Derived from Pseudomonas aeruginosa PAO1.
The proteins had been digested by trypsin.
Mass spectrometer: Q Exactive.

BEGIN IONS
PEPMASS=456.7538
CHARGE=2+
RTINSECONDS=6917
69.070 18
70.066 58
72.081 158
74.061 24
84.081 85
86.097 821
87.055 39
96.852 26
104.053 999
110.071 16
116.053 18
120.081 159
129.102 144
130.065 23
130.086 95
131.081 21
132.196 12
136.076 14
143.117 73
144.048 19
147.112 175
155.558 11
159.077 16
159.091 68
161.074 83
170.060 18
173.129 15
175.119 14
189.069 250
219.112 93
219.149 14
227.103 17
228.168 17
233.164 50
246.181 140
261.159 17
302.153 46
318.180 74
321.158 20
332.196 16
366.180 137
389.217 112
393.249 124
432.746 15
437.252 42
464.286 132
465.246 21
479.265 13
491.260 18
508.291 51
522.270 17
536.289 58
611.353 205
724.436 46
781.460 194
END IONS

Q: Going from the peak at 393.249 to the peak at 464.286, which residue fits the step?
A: The spacing of 71.037 matches alanine (A), whose residue mass is 71.037.

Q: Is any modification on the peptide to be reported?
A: Nope.

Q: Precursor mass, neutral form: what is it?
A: 911.493 Da. Working: subtract the proton mass 1.00728 from the m/z, then multiply by 2.

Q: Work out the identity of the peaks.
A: y1 = 147.112 | y2 = 246.181 | y3 = 393.249 | y4 = 464.286 | y5 = 611.353 | y6 = 724.436 | y7 = 781.460 | b2 = 189.069 | b3 = 302.153 | y1-H2O = 129.102 | y1-NH3 = 130.086 | y2-H2O = 228.168 | a2 = 161.074 | internal-FA = 219.112 | internal-IF-CO = 233.164 | internal-IF = 261.159 | internal-GIF = 318.180 | internal-IFA = 332.196 | internal-FAF = 366.180 | internal-GIFA = 389.217 | internal-FAFV = 465.246 | internal-IFAF = 479.265 | imm V = 72.081 | imm K-NH3 = 84.081 | imm L/I = 86.097 | imm M = 104.053 | imm F = 120.081

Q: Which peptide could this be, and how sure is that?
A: MGIFAFVK (prob. 99%)

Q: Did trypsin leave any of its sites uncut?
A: Zero missed sites.